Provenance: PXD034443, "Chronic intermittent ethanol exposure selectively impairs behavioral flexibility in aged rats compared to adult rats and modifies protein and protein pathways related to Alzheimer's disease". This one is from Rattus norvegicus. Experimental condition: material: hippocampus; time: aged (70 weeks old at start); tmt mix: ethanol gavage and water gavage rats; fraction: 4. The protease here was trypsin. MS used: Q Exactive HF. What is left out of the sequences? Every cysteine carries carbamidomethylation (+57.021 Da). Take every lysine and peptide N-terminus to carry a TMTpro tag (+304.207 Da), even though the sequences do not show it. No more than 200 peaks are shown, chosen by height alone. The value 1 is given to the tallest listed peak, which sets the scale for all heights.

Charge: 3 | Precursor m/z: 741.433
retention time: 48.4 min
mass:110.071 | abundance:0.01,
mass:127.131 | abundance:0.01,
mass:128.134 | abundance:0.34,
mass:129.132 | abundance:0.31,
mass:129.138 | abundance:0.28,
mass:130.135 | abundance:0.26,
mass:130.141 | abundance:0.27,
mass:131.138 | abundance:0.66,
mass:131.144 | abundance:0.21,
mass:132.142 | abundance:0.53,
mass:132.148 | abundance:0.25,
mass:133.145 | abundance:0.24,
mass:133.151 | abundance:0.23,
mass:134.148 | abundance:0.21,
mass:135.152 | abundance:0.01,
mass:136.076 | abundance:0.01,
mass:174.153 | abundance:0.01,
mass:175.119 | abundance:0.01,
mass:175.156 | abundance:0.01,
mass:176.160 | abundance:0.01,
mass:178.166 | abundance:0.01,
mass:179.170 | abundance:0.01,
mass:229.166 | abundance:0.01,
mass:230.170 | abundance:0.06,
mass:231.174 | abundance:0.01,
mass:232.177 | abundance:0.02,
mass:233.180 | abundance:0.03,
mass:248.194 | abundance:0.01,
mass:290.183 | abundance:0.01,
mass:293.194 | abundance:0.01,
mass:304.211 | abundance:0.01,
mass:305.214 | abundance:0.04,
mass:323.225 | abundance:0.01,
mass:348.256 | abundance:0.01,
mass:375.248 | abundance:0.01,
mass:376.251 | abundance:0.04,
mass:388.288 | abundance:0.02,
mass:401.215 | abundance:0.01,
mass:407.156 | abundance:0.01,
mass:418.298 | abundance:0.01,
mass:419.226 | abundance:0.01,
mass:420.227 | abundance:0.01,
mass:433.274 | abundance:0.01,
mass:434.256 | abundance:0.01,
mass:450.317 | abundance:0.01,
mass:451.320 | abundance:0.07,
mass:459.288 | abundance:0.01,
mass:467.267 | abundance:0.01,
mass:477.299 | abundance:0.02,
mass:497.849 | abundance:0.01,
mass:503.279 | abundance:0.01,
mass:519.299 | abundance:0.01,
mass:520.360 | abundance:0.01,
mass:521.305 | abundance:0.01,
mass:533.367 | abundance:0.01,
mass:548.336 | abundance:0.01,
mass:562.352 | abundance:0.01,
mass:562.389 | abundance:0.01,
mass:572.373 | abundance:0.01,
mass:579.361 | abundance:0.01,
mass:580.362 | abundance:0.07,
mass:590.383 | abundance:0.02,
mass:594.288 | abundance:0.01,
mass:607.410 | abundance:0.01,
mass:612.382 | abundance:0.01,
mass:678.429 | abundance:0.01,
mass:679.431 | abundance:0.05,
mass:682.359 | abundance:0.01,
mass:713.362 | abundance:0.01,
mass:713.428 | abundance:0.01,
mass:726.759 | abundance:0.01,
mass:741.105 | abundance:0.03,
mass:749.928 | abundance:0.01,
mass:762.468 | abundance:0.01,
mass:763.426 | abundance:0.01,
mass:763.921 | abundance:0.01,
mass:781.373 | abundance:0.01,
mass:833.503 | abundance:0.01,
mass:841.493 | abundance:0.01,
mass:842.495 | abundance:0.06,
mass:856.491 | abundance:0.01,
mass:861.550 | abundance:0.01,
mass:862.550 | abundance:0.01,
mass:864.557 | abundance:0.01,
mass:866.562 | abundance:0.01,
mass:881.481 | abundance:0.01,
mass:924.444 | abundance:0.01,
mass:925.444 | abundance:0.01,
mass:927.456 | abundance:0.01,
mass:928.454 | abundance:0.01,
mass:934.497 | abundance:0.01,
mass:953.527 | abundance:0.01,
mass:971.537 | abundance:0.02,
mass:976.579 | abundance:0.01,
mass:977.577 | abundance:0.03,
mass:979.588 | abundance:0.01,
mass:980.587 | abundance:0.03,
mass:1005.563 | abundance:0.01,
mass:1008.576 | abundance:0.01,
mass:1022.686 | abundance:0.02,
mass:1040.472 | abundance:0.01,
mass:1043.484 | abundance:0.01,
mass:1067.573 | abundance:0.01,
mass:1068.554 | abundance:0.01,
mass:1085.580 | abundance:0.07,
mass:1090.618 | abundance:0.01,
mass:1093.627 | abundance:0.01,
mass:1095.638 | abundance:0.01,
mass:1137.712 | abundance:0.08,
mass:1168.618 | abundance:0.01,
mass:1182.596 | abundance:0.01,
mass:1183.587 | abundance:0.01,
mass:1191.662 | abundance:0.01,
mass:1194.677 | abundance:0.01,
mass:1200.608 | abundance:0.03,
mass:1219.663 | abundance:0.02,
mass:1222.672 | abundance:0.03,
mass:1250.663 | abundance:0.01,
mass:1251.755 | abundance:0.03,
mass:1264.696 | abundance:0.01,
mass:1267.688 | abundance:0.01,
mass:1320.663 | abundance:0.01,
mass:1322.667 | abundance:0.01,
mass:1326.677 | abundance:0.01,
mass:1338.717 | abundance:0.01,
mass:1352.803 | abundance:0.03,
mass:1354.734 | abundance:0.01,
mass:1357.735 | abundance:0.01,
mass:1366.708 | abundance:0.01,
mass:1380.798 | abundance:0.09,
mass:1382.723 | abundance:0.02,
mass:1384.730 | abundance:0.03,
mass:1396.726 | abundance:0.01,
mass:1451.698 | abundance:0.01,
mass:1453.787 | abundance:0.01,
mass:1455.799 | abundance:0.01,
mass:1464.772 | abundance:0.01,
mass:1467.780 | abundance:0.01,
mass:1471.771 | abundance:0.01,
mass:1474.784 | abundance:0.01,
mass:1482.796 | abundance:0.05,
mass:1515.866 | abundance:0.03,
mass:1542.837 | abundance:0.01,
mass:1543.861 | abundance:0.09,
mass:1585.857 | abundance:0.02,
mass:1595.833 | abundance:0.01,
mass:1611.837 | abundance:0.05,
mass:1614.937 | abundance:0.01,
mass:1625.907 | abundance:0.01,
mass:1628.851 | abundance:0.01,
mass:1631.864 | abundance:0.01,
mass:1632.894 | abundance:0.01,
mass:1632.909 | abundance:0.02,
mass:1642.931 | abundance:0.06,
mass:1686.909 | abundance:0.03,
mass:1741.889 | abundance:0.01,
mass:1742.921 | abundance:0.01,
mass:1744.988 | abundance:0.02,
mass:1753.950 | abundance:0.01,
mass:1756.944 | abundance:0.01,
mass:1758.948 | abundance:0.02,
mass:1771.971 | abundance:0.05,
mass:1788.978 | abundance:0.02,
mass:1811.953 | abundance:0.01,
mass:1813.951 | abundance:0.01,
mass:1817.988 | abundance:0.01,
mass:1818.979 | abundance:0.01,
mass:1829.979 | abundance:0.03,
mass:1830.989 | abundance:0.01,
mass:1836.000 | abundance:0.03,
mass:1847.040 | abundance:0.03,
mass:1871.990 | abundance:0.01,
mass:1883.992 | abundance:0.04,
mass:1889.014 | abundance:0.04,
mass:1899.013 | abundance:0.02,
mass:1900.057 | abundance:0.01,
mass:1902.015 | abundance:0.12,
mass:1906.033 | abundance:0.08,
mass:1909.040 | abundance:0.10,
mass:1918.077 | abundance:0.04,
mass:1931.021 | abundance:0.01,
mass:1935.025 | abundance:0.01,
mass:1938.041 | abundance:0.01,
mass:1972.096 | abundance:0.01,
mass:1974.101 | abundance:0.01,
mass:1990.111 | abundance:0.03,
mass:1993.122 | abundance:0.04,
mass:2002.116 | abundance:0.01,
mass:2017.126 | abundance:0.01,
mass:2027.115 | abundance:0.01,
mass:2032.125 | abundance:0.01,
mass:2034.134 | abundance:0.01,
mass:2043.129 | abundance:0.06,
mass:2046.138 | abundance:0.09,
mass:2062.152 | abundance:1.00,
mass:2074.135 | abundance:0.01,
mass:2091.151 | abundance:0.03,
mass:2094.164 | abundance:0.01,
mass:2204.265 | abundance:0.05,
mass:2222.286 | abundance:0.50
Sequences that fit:
#1 ATLKDNEYVEK (prob. 99%)
Molecular formula: C81[13C]21H167N17[15N]6O30
Theoretical neutral mass: 2221.2776 Da
Matched intensity: 66%
Backbone bonds with an ion: 10 of 10
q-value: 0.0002
Measured neutral mass: 2221.277 Da
Residues the ladder does not order: none
Explained peaks:
mz,ion
131.138,reporter
132.142,reporter
2222.286,precursor
128.134,reporter
129.132,reporter
129.138,reporter
130.141,reporter
130.135,reporter
132.148,reporter
133.145,reporter
133.151,reporter
134.148,reporter
131.144,reporter
1543.861,b8
1380.798,b7
1137.712,b5
580.362,y2
451.320,y1
1085.580,y6
1642.931,b9
842.495,y4
679.431,y3
1771.971,b10
305.214,whole tag
376.251,b1
1515.866,a8
1200.608,y7
1251.755,b6
1847.040,y10
1352.803,a7
477.299,b2
1022.686,b4
590.383,b3
971.537,y5
1632.909,y8
348.256,a1
1614.937,a9
562.352,y2-H2O
953.527,y5-H2O
1183.587,y7-NH3
1068.554,y6-NH3
562.389,a3
1753.950,b10-H2O
572.373,b3-H2O
127.131,reporter
1182.596,y7-H2O
1067.573,y6-H2O
459.288,b2-H2O
762.468,internal TLKD
136.076,Y immonium
763.426,b8-H2O++
1625.907,b9-NH3
763.921,b8-H2O++ isotope
407.156,internal NEY
135.152,reporter